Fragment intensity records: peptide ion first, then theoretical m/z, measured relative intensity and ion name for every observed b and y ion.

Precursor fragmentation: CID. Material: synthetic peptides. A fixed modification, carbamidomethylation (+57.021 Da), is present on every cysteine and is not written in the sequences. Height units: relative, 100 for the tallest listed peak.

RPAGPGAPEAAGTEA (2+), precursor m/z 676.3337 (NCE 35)
219.10 2 y2+
254.16 2 b2+
320.15 2 y3+
325.20 4 b3+
377.17 3 y4+
382.22 2 b4+
448.20 5 y5+
452.74 1 b10++
488.25 8 b11++
516.76 6 b12++
519.24 6 y6+
536.29 3 b6+
567.29 52 b13++
607.33 29 b7+
631.81 100 b14++
648.28 2 y7+
745.34 20 y8+
816.37 1 y9+
833.43 11 b9+
904.46 22 b10+
970.45 3 y11+
975.50 25 b11+
1027.47 4 y12+
1032.52 8 b12+
1098.51 3 y13+
1133.57 12 b13+

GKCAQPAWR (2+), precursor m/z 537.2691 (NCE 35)
175.12 4 y1+
186.12 9 b2+
209.10 2 b4++
329.18 2 y5++
346.15 10 b3+
361.20 5 y2+
417.19 9 b4+
432.24 3 y3+
444.71 8 y7++
508.76 9 y8++
529.29 100 y4+
545.25 7 b5+
642.30 2 b6+
657.35 16 y5+
713.34 6 b7+
728.38 33 y6+
888.41 55 y7+
899.42 8 b8+

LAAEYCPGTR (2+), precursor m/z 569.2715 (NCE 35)
175.12 3 y1+
185.13 21 b2+
256.17 11 b3+
276.17 4 y2+
333.19 3 y3+
377.17 10 y6++
385.21 20 b4+
430.24 88 y4+
441.69 3 y7++
477.21 70 y8++
512.73 10 y9++
548.27 29 b5+
590.27 63 y5+
708.30 47 b6+
753.33 100 y6+
805.35 3 b7+
862.38 1 b8+
882.38 35 y7+
953.41 67 y8+
963.42 6 b9+
1024.45 3 y9+

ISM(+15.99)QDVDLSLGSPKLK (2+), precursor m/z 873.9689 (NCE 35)
485.34 42 y4+
572.38 16 y5+
591.24 21 b5+
629.40 53 y6+
690.31 11 b6+
700.39 11 y13++
742.48 47 y7+
744.37 16 b14++
773.91 63 y14++
800.92 11 b15++
805.34 47 b7+
817.43 63 y15++
829.51 74 y8+
918.42 16 b8+
942.60 100 y9+
1005.46 5 b9+
1057.63 79 y10+
1118.54 5 b10+
1156.69 53 y11+
1175.56 11 b11+
1262.59 11 b12+
1271.72 26 y12+
1399.78 16 y13+
1600.83 11 b15+

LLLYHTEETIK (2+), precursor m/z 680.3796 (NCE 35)
227.18 19 b2+
260.20 2 y2+
340.26 14 b3+
361.24 7 y3+
429.22 26 y7++
490.29 9 y4+
503.32 3 b4+
510.75 25 y8++
550.78 2 b9++
567.30 100 y9++
607.33 2 b10++
619.33 11 y5+
623.84 29 y10++
640.38 18 b5+
720.38 43 y6+
741.43 5 b6+
857.44 77 y7+
870.47 6 b7+
999.51 10 b8+
1020.50 63 y8+
1100.56 7 b9+
1133.58 31 y9+
1213.65 6 b10+

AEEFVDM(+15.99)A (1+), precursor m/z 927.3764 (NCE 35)
330.13 3 b3+
352.12 10 y3+
451.19 15 y4+
477.20 14 b4+
576.27 34 b5+
598.25 25 y5+
691.29 37 b6+
727.30 20 y6+
838.33 100 b7+
856.34 9 y7+

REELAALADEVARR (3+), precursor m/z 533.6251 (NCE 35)
175.12 5 y1+
201.63 4 y3++
251.17 10 y4++
286.15 2 b2+
300.16 1 b5++
315.69 39 y5++
373.20 3 y6++
392.22 5 b7++
402.26 3 y3+
408.72 1 y7++
415.19 5 b3+
427.74 2 b8++
465.26 4 y8++
485.25 6 b9++
501.33 100 y4+
528.28 16 b4+
549.77 1 b10++
592.84 10 y11++
599.31 6 b5+
630.37 3 y5+
657.36 6 y12++
670.35 21 b6+
712.88 25 b13++
721.88 16 y13++
745.40 2 y6+
783.44 8 b7+
816.43 2 y7+
854.47 3 b8+
969.50 21 b9+
1098.54 3 b10+

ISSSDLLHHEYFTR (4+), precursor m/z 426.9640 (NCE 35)
175.12 2 y1+
201.12 3 b2+
405.88 7 y9+++
473.23 3 y11+++
490.21 2 b5+
495.75 6 b9++
502.24 58 y12+++
531.25 100 y13+++
551.78 2 y8++
608.32 2 y9++
665.83 3 y10++
709.35 7 y11++

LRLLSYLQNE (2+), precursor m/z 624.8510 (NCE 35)
262.10 29 y2+
270.19 7 b2+
373.73 3 b6++
383.28 5 b3+
390.16 18 y3+
430.27 5 b7++
494.30 21 b8++
496.36 58 b4+
503.25 28 y4+
551.32 36 b9++
568.31 5 y9++
583.39 32 b5+
666.31 17 y5+
746.46 56 b6+
753.34 30 y6+
859.54 81 b7+
866.43 3 y7+
979.51 11 y8+
987.60 100 b8+
1101.64 9 b9+

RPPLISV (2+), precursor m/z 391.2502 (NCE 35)
118.09 6 y1+
205.12 59 y2+
254.16 22 b2+
289.19 4 b5++
318.20 9 y3+
332.71 49 b6++
464.30 11 b4+
528.34 22 y5+
577.38 100 b5+
664.41 33 b6+

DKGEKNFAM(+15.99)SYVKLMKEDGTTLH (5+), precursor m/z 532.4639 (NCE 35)
156.08 17 y1+
244.13 8 b2+
269.16 4 y2+
336.67 4 b6++
370.21 12 y3+
382.19 4 y10+++
410.20 4 b7++
424.89 8 y11+++
429.86 4 b11+++
430.19 12 b4+
445.72 4 b8++
457.91 4 y12+++
471.26 12 y4+
505.58 8 b13+++
512.27 25 y13+++
516.24 62 y9++
541.28 17 y14+++
543.28 8 b14+++
558.29 50 b5+
562.76 17 b10++
572.79 46 y10++
586.96 25 b15+++
590.29 58 y15+++
613.97 100 y16+++
629.65 25 b16+++
636.83 25 y11++
643.30 25 y6+
644.29 25 b11++
672.33 12 b6+
686.37 25 y12++
693.82 8 b12++
701.01 29 y18+++
711.01 4 b18+++
730.02 4 b19+++
757.87 8 b13++
763.70 4 b20+++
767.90 4 y13++
772.35 12 y7+
786.72 4 y20+++
797.38 29 b21+++
811.42 25 y14++
879.93 4 b15++
884.93 4 y15++
920.45 4 y16++

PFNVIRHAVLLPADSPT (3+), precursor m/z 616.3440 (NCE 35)
217.12 8 y2+
304.15 2 y3+
468.26 2 b8++
517.80 6 b9++
560.80 1 y11++
571.32 3 b5+
574.34 9 b10++
587.27 3 y6+
630.88 19 b11++
714.93 5 b13++
772.44 22 b14++
815.96 100 b15++
864.48 2 b7+